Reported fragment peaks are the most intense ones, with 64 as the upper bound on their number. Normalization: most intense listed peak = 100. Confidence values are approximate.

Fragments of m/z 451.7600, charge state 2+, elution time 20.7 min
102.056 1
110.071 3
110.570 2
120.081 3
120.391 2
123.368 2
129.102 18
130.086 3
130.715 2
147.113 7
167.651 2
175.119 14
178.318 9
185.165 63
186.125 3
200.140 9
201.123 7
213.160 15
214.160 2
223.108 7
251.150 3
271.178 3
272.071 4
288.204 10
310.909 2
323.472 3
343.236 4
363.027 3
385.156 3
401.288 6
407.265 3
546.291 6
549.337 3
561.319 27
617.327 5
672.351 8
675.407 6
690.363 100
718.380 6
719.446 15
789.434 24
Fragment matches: 102.056 -> immonium E, 175.119 -> y1, 185.165 -> a2, 213.160 -> b2, 271.178 -> y2-NH3, 288.204 -> y2, 401.288 -> y3, 561.319 -> y4, 672.351 -> y5-H2O, 690.363 -> y5, 789.434 -> y6
Proposed peptides:
1. LVEC(cam)LLR (confidence 99%)
Modifications: carbamidomethylation on C4 | Elemental formula: C39H71N11O11S | Calculated monoisotopic mass: 901.5055 Da | Backbone bonds with an ion: 6 of 6 | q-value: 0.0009 | Source protein: Antiviral innate immune response receptor RIG-I (RIGI, O95786) | Protein positions: 155-161 | Taxon: Homo sapiens | Observed mass: 901.505 Da

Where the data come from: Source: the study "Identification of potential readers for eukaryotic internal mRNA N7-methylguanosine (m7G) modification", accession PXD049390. Source organism: Homo sapiens. The study looks for proteins that preferentially bind internal N7-methylguanosine (m7G) in mRNA. Biotinylated in vitro transcribed RNA probes carrying unmodified G or m7G were incubated with HepG2 cell lysate, and the streptavidin pull-downs were analysed by gel-fractionated protein mass spectrometry, one sample per probe split into 10 gel bands. Proteins were cut into peptides with trypsin. Instrument for these spectra: Orbitrap Fusion Lumos.